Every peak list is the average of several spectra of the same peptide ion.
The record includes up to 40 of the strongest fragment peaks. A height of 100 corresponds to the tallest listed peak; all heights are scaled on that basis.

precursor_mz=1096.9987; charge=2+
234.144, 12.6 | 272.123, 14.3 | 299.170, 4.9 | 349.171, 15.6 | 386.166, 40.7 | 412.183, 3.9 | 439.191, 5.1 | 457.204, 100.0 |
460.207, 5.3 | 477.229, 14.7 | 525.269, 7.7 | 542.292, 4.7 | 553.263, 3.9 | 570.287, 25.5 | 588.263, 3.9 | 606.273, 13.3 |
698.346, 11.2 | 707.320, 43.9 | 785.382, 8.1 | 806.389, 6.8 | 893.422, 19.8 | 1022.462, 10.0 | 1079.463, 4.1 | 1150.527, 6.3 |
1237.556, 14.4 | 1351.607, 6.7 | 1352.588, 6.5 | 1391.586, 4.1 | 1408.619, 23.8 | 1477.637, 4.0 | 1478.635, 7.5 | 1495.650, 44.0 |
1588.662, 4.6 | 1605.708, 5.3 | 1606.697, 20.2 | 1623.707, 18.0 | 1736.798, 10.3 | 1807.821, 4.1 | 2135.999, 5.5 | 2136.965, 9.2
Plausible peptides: {"V[Carbamidomethyl]DNALQSGNSQESVTEQDSK": 0.99}
PTMs: carbamidomethylation on V1; Elemental formula: C86H141N27O40; Backbone bonds with an ion: 17 of 19; Stretches of unproven order: V1-D2, S19-K20
Ions assigned: 234.14 -> y2, 349.17 -> y3, 477.23 -> y4, 606.27 -> y5, 707.32 -> y6, 806.39 -> y7, 893.42 -> y8, 1022.46 -> y9, 1150.53 -> y10, 1237.56 -> y11, 1351.61 -> y12, 1408.62 -> y13, 1495.65 -> y14, 1623.71 -> y15, 1736.80 -> y16, 1807.82 -> y17, 272.12 -> b2, 386.17 -> b3, 457.20 -> b4, 570.29 -> b5, 698.35 -> b6, 785.38 -> b7, 460.21 -> y4-NH3, 588.26 -> y5-H2O, 1391.59 -> y13-NH3, 1477.64 -> y14-H2O, 1478.64 -> y14-NH3, 1605.71 -> y15-H2O, 439.19 -> b4-H2O, 553.26 -> b5-NH3, 542.29 -> a5, 299.17 -> int. NAL, 1352.59 -> y12 13C

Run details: The spectra were recorded with HCD fragmentation.